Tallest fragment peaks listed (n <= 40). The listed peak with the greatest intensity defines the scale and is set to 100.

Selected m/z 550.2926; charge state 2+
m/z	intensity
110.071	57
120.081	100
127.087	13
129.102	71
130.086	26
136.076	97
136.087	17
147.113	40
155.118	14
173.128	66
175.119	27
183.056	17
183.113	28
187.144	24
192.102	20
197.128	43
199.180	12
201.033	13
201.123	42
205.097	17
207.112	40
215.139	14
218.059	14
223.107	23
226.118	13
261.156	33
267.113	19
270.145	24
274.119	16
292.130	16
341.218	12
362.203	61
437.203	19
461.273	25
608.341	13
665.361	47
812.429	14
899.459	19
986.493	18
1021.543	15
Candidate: LSSFGFVTNK
Confidence: 0.99
Alternatives: none
PTMs: none
Theoretical neutral mass: 1098.5710 Da
Explained intensity: 56%
Bond coverage: 9 of 9
From protein: SFRICE_000571 (LOC118275544, A0A2H1VMT0)
Organism: Spodoptera frugiperda
Precursor neutral mass: 1098.571 Da
Order not fixed by the main ion series: none
Fragment matches:
120.081 Imm-F
129.102 y1-H2O
130.086 y1-NH3
147.113 y1
173.128 a2
183.113 b2-H2O
201.123 b2
205.097 internal FG
261.156 y2
270.145 b3-H2O
274.119 internal SFG-H2O
292.130 internal SFG
362.203 y3
461.273 y4
608.341 y5
665.361 y6
812.429 y7
899.459 y8
986.493 y9

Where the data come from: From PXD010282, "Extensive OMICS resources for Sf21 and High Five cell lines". Species in the dataset: Spodoptera frugiperda and Trichoplusia ni. The sample: strain: Sf21; material: cells; extract: tryptic peptides, high pH reversed-phase prefractionated; method: MaxQuant Andromeda peak list, HCD FTMS. The protein sample was treated with trypsin for digestion. These are deconvoluted peaks, so an ion of higher charge, the precursor included, can appear at its 1+ m/z.